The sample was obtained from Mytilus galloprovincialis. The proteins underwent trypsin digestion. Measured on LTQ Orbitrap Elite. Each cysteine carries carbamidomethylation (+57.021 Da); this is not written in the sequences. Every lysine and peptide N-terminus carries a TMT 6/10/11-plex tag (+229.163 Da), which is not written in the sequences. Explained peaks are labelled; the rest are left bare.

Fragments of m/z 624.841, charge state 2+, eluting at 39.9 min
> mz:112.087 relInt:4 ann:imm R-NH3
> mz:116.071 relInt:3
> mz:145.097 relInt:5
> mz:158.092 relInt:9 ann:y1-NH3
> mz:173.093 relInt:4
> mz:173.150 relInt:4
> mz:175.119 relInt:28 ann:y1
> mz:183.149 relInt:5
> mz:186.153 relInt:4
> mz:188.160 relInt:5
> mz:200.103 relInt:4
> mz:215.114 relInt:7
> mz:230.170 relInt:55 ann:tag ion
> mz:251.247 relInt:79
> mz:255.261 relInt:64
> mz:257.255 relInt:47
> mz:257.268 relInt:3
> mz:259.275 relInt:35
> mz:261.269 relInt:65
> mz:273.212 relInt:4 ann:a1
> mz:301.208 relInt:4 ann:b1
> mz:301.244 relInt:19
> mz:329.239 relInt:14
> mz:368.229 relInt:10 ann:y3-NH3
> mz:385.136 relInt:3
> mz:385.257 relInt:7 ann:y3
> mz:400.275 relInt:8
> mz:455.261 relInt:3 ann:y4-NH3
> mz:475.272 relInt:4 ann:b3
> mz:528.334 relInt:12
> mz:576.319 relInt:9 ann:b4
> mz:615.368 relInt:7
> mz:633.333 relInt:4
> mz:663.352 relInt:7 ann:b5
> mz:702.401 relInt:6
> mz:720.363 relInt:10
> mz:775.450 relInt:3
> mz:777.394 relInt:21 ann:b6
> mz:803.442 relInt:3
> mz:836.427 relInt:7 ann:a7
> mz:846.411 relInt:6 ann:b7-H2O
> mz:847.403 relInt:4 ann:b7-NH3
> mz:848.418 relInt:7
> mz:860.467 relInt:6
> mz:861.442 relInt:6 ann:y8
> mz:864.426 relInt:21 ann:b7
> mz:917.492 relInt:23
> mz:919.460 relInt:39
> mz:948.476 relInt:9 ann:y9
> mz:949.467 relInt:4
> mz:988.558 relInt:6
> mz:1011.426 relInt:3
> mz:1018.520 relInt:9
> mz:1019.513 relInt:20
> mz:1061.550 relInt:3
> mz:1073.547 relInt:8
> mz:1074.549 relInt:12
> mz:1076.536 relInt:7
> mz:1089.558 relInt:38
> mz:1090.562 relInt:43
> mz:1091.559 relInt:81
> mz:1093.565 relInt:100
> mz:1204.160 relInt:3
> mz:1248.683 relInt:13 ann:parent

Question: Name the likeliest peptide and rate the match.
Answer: ASSTSNSPLR
Chance of being right: 99%
Apparently also in the isolation window: VAQSSTGGVGR (2+, m/z 624.35): b2 = 400.275; b3 = 528.334; b4 = 615.368; y7 = 633.333; b5 = 702.401; y8 = 720.363; b6 = 803.442; y9 = 848.418; b7 = 860.467; b8 = 917.492; y10 = 919.460